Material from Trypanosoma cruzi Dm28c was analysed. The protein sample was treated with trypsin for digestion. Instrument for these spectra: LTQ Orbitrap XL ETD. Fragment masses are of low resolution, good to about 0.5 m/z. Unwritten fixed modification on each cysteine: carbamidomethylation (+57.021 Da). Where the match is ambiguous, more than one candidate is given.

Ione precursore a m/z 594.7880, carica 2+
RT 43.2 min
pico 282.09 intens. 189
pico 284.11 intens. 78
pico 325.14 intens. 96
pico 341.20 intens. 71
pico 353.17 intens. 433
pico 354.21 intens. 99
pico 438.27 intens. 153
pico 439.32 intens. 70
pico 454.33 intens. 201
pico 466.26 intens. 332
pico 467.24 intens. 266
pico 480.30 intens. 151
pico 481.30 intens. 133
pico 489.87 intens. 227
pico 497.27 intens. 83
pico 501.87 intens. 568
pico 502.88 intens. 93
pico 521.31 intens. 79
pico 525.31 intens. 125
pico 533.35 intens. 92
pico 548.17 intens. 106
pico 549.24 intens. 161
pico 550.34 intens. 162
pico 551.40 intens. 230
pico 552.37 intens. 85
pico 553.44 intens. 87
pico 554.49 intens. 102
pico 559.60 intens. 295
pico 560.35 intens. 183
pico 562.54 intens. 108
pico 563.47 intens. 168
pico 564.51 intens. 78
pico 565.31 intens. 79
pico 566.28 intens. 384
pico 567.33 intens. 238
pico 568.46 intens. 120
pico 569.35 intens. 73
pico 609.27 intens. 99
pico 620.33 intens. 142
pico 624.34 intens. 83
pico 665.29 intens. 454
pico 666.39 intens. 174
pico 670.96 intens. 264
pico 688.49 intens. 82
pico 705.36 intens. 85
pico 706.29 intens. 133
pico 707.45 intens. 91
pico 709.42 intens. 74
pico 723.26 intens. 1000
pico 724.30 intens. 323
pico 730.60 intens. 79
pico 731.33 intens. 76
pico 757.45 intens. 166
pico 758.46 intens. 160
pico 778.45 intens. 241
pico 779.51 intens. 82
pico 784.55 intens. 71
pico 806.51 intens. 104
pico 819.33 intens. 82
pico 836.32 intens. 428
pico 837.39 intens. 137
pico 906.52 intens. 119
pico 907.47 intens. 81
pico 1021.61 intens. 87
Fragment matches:
m/z 480.30: y4
m/z 609.27: y5
m/z 723.26: y6
m/z 836.32: y7
m/z 454.33: y8 2+
m/z 489.87: y9 2+
m/z 282.09: b3
m/z 353.17: b4
m/z 466.26: b5
m/z 709.42: b7
m/z 706.29: y6-NH3
m/z 819.33: y7-NH3
m/z 325.14: a4
m/z 438.27: a5
m/z 354.21: b4 iso1
m/z 724.30: y6 iso1
m/z 837.39: y7 iso1
Match: [-17.0265]-QVAAINEM[+15.9949]SAR 0.99
Precursor error: +0.8 ppm | Bond coverage: 6 of 10 | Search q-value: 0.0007 | From protein: Putative 2-aminoethylphosphonate:pyruvateaminotransferase-likeprotein,putative (TCDM_03984, V5DIW5) | Residues: 96-106 | Order not shown by the fragments: Q1-V2, M8-R11